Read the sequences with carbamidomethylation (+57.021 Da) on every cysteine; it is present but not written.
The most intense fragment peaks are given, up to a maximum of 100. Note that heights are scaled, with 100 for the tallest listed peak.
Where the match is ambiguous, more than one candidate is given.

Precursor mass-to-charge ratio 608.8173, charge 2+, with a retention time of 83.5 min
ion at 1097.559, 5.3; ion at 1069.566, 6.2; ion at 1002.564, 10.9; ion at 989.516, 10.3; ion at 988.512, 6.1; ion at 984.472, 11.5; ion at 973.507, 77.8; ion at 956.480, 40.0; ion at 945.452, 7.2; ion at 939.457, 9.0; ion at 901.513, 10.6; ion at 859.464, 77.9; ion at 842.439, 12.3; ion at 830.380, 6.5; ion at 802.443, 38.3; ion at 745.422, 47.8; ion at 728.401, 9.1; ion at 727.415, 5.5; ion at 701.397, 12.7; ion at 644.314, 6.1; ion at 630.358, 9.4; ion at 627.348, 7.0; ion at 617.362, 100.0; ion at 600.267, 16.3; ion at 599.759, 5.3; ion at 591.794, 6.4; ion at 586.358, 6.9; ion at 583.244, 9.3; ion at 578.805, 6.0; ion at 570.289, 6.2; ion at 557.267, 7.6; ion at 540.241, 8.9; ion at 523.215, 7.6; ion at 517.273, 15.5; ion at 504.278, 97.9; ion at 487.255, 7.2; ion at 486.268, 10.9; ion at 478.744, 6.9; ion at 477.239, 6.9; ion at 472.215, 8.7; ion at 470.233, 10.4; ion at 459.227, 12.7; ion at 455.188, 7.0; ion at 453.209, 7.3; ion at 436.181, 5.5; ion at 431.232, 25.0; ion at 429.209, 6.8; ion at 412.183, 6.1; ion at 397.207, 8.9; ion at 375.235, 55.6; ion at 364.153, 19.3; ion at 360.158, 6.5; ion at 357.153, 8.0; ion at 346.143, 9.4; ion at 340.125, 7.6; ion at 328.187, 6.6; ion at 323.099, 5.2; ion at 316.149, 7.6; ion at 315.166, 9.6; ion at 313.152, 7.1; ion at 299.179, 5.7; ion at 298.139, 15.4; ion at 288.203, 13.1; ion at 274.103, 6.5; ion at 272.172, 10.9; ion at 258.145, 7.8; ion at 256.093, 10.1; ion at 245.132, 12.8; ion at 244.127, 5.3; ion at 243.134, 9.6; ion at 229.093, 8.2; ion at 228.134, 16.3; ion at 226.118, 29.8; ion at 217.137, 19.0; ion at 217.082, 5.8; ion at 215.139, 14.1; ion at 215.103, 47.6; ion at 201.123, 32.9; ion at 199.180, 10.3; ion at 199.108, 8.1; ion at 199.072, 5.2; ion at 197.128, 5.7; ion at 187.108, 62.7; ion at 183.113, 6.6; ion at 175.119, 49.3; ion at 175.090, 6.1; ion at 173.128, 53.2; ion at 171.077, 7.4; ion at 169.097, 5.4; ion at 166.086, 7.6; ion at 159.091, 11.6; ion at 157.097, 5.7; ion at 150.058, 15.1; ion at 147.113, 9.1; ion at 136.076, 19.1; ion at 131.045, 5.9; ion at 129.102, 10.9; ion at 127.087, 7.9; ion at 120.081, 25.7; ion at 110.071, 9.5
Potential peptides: {"[+43.0058]-SLNNQIESIR": "very likely"}
Formula: C49H85N17O19; Precursor mass error: -0.6 ppm; Intensity explained: 52%; Observed mass: 1215.620 Da
Fragment ions:
131.045	b1
173.128	int SI-CO
175.119	y1
183.113	int SI-H2O
199.072	int ES-H2O
201.123	int SI
215.139	int IE-CO
217.082	int ES
226.118	b2-H2O
228.134	int LN
229.093	int NN
243.134	int IE
244.127	b2
288.203	y2
357.153	int NNQ
375.235	y3
455.188	b4-NH3
470.233	int LNNQ
472.215	b4
478.744	y8-NH3^2
486.268	y4-H2O
487.255	y8^2
504.278	y4
583.244	b5-NH3
617.362	y5
727.415	y6-H2O
745.422	y6
842.439	y7-NH3
859.464	y7
956.480	y8-NH3
973.507	y8
1069.566	y9-NH3

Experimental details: The sample originates from Homo sapiens. Sample details: material: intervertebral disc; extract: 4M guanidine hydrochloride extract, tryptic peptides; fraction: high pH reversed-phase fraction 2. Protease for the digest: trypsin. Spectra were acquired by HCD fragmentation; the instrument was Orbitrap Fusion Lumos.